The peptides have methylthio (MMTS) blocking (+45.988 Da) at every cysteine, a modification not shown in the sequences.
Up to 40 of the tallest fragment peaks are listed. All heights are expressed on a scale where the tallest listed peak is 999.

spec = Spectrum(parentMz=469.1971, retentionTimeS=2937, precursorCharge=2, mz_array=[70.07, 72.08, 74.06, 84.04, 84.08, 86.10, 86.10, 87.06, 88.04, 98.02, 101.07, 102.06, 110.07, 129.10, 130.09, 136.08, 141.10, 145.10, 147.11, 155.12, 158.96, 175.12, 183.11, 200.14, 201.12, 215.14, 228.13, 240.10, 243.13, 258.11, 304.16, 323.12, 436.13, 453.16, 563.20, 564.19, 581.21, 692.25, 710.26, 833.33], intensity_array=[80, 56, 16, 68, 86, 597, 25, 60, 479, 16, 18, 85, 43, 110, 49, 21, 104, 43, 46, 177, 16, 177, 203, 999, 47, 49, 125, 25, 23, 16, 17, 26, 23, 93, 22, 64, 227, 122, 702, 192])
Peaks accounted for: y1 +R 175.12; y2 +E 304.16; y3 +C 453.16; y4 +Q 581.21; y5 +E 710.26; b2 +NI 228.13; y3-NH3 436.13; y4-H2O 563.20; y4-NH3 564.19; y5-H2O 692.25; a1 87.06; a2 200.14; internal-IE-CO 215.14; internal-EQ-H2O 240.10; internal-IE 243.13; internal-EQ 258.11; immonium E-H2O 84.04; immonium L/I 86.10; immonium Q 101.07; immonium E 102.06
Rank 1: NIEQCER
Probability correct: 99%
Elemental formula: C35H60N12O14S2
Calculated monoisotopic mass: 936.3793 Da
Intensity explained: 66%
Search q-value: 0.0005
Organism: Saccharomyces cerevisiae

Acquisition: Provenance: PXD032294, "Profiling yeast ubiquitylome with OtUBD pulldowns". The analysed material came from Saccharomyces cerevisiae. The sample was digested using trypsin. Run on Q Exactive.